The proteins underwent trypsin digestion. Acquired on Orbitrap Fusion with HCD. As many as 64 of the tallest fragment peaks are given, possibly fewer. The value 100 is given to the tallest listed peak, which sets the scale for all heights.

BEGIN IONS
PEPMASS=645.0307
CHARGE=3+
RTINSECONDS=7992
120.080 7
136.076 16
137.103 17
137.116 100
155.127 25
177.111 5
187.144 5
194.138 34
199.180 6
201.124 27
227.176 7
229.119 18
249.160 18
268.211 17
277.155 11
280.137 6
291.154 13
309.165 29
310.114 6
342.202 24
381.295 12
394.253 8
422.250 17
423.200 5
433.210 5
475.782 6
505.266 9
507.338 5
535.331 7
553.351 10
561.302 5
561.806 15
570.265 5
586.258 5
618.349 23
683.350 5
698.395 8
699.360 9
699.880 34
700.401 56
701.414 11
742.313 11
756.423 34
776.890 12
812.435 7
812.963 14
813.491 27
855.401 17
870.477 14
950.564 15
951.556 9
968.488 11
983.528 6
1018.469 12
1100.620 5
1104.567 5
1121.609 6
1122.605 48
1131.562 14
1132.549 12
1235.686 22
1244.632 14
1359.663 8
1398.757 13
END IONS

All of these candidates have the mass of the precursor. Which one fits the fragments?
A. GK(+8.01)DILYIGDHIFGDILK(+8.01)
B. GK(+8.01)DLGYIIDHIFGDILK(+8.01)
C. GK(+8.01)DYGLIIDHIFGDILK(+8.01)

Answer: A
Matches (b and y ions) = 21 for A, 16 for B and 14 for C.

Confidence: 99%
Peak identities:
ion	m/z
y1	155.13
y2	268.21
y3	381.30
y7	813.49
y8	950.56
y8(2+)	475.78
y10	1122.61
y10(2+)	561.81
y11	1235.69
y11(2+)	618.35
y12	1398.76
y12(2+)	699.88
y13(2+)	756.42
y14(2+)	812.96
y15(2+)	870.48
b2	194.14
b3	309.17
b4	422.25
b5	535.33
b6	698.40
b9	983.53
y1-H2O	137.12
b2-NH3	177.11
b3-H2O	291.15
a4	394.25
a5	507.34
int. IL-CO	199.18
int. DI-CO	201.12
int. IL	227.18
int. DI	229.12
int. LY-CO	249.16
int. LY	277.16
int. GDH	310.11
int. DIL	342.20
int. IGDH	423.20
int. IFGD	433.21
int. DILY	505.27
Imm-F	120.08
Imm-Y	136.08